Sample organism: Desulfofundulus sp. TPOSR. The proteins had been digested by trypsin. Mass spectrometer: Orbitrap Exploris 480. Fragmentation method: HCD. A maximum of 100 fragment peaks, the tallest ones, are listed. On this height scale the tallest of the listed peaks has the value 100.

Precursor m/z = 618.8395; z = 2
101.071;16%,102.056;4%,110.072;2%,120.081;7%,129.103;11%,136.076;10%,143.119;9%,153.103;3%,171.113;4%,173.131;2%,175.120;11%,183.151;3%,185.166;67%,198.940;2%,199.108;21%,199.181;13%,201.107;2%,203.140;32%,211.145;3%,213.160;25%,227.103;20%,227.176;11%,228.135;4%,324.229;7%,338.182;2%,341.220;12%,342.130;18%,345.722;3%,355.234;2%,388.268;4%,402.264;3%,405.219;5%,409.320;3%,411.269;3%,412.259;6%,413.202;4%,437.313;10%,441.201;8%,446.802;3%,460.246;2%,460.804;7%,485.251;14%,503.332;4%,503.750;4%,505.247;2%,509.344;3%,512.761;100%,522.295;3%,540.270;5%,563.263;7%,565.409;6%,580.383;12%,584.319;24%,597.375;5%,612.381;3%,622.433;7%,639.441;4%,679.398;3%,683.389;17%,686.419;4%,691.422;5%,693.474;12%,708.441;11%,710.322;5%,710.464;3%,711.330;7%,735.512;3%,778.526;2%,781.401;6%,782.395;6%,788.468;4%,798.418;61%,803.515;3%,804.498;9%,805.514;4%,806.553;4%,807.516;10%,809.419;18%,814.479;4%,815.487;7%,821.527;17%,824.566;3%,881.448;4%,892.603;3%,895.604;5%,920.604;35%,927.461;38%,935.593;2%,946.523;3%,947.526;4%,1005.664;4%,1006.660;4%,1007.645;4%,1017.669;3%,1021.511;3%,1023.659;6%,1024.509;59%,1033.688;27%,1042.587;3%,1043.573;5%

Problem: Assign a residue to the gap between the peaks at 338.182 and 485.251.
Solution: Observed 147.069, residue mass 147.068, matched to phenylalanine (F).

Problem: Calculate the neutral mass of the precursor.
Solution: M = (m/z − 1.00728) × 2 = 1235.664 Da.

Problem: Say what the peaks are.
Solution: 175.120 [y1]; 338.182 [y2]; 485.251 [y3]; 584.319 [y4]; 683.389 [y5]; 798.418 [y6]; 927.461 [y7]; 1024.509 [y8]; 512.761 [y8²⁺]; 213.160 [b2]; 781.401 [y6-NH3]; 503.750 [y8-H2O²⁺]; 185.166 [a2]; 199.108 [int(PE-CO)]; 227.103 [int(PE)]; 342.130 [int(PED)]; 441.201 [int(VPED)]; 540.270 [int(PEDVV)]; 102.056 [Imm-E]; 120.081 [Imm-F]; 136.076 [Imm-Y]

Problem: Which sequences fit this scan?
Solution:
1. LVPEDVVFYR (prob. 99%)

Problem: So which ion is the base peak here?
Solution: Ion y8²⁺ is the peak at m/z 512.761: the last 8 residues (PEDVVFYR), charge 2+.

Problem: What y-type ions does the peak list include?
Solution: y1, y2, y3, y4, y5, y6, y7 and y8.

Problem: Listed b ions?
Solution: b2.

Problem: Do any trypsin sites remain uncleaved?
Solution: No, none.